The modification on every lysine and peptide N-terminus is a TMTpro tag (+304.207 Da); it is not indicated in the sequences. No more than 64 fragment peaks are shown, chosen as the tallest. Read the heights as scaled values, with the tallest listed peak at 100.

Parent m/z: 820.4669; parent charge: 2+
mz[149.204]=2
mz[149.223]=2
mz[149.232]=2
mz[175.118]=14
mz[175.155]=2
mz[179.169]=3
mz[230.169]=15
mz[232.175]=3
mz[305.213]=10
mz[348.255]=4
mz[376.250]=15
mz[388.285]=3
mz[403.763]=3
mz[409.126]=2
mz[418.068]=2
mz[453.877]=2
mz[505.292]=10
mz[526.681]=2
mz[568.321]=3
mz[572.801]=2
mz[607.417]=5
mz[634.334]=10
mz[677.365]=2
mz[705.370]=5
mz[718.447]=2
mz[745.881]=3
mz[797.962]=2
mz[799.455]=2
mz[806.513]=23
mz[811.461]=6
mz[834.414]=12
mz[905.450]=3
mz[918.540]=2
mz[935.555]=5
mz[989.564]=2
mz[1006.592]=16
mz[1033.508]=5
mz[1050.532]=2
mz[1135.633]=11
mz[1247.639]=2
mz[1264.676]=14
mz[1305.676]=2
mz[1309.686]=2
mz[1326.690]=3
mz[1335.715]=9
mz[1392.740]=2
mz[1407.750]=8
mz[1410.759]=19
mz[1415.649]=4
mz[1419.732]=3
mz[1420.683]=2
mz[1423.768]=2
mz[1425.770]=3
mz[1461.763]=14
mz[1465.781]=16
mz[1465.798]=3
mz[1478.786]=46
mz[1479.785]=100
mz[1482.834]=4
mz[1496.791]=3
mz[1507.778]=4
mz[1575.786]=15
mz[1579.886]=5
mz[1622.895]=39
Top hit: AEEAEAQKR (confidence 99%)
Mods: only the fixed ones; Share of listed intensity explained: 34%; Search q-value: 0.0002; Species: Mus musculus; Measured neutral mass: 1638.919 Da; Order not fixed by the main ion series: none
Peak assignments: y1 = 175.12, y2 = 607.42, y4 = 806.51, y4 2+ = 403.76, y5 = 935.56, y6 = 1006.59, y7 = 1135.63, y7 2+ = 568.32, y8 = 1264.68, b1 = 376.25, b2 = 505.29, b3 = 634.33, b4 = 705.37, b5 = 834.41, b6 = 905.45, b7 = 1033.51, b8 = 1465.80, y3-NH3 = 718.45, y6-NH3 = 989.56, y8-NH3 = 1247.64, a1 = 348.26, parent-H2O 2+ = 811.46, whole tag = 305.21

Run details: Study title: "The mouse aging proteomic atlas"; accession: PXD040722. Derived from Mus musculus. Sample details: strain: C57BL/6J; genotype: wild type; mixed in run: ages 6, 15, 24 and 30 months. Enzymatic digestion was performed using trypsin. The measurements were made on Orbitrap Fusion Lumos.